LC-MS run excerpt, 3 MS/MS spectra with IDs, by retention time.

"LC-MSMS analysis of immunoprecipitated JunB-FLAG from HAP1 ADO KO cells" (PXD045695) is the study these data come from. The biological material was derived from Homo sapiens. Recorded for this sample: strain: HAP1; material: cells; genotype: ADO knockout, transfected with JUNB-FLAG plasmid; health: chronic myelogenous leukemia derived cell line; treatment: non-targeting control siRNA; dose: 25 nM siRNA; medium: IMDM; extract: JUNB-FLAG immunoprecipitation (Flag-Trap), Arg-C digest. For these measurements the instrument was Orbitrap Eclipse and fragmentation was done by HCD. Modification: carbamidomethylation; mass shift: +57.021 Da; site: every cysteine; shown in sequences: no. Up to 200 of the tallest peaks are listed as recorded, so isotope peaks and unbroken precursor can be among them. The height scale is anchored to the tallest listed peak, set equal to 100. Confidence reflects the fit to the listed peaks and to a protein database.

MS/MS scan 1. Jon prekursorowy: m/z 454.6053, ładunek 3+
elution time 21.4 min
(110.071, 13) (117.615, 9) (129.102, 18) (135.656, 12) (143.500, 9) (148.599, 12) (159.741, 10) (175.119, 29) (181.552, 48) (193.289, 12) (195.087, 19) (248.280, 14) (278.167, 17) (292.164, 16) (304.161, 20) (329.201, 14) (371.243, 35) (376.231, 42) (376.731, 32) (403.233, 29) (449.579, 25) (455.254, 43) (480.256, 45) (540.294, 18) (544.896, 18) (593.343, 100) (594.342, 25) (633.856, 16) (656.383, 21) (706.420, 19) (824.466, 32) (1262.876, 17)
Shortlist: {"KRENKILASFR": "90%"}
Modifications: none; Error: +0.1 ppm; Bonds covered: 4 of 10; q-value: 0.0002; Protein match: NF-kappa-B-activating protein (NKAP, Q8N5F7); Stretches of unproven order: K1-K5, A8-F10
Peak labels: y1 at 175.12 | b6-H2O++ at 376.23 | b6-H2O++ isotope at 376.73 | y4 at 480.26 | y5 at 593.34 | y5 isotope at 594.34 | b5 at 656.38 | y6 at 706.42

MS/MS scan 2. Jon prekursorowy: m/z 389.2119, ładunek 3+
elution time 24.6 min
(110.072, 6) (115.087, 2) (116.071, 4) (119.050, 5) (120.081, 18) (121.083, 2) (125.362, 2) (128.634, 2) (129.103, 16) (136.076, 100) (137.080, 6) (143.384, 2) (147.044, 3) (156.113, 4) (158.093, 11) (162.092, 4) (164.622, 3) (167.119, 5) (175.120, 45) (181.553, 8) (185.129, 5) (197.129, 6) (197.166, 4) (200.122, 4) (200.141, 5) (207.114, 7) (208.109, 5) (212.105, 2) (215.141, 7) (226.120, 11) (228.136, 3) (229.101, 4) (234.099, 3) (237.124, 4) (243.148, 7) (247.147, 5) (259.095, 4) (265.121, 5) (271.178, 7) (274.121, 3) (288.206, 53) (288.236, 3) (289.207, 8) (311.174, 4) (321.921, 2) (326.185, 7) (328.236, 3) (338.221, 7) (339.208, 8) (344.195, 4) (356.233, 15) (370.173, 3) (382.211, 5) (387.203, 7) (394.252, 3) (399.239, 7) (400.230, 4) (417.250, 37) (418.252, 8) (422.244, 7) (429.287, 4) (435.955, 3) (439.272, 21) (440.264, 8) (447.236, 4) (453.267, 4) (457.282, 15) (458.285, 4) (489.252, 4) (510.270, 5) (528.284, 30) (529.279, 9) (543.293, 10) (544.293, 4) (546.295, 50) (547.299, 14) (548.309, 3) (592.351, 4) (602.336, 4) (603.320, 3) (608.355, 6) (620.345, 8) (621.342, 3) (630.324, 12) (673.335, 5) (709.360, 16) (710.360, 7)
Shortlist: {"KNITYEELR": "99%"}
Modifications: none; Error: -0.0 ppm; Bonds covered: 7 of 8; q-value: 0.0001; Protein match: OCIA domain-containing protein 1 (OCIAD1, Q9NX40); Stretches of unproven order: K1-N2
Peak labels: imm Y at 136.08 | imm Y isotope at 137.08 | y1-NH3 at 158.09 | y1 at 175.12 | int(IT-H2O) at 197.13 | y3-H2O++ at 200.12 | int(NI-CO) at 200.14 | int(IT) at 215.14 | b2-NH3 at 226.12 | int(NI) at 228.14 | int(TY-CO) at 237.12 | b2 at 243.15 | int(EE) at 259.10 | int(TY) at 265.12 | y2-NH3 at 271.18 | y2 at 288.21 | y2 isotope at 289.21 | a3 at 328.24 | b3-H2O at 338.22 | b3-NH3 at 339.21 | b3 at 356.23 | y3-H2O at 399.24 | y3 at 417.25 | y3 isotope at 418.25 | a4 at 429.29 | b4-H2O at 439.27 | b4 at 457.28 | b4 isotope at 458.29 | y8-H2O++ at 510.27 | y4-H2O at 528.28 | y4 at 546.30 | y4 isotope at 547.30 | a5 at 592.35 | b5-H2O at 602.34 | b5-NH3 at 603.32 | b5 at 620.35 | y5 at 709.36 | y5 isotope at 710.36

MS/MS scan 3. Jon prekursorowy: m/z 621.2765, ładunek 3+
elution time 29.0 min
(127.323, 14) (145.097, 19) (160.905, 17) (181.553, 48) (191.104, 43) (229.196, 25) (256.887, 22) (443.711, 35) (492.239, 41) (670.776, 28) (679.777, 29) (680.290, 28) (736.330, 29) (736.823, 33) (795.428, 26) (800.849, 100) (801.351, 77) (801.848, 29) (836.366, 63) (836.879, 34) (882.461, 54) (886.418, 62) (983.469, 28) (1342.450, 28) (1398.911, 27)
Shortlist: {"CGESGHLARECTIEATA": "90%"}
Modifications: only the fixed ones; Error: -1.0 ppm; Bonds covered: 4 of 16; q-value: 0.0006; Protein match: CCHC-type zinc finger nucleic acid binding protein (CNBP, P62633); Stretches of unproven order: C1-T12, T16-A17
Peak labels: y2 at 191.10 | b12-H2O++ at 670.78 | b12++ at 679.78 | b13++ at 736.33 | b14++ at 800.85 | b14++ isotope at 801.35 | b14++ 2nd isotope at 801.85 | b15++ at 836.37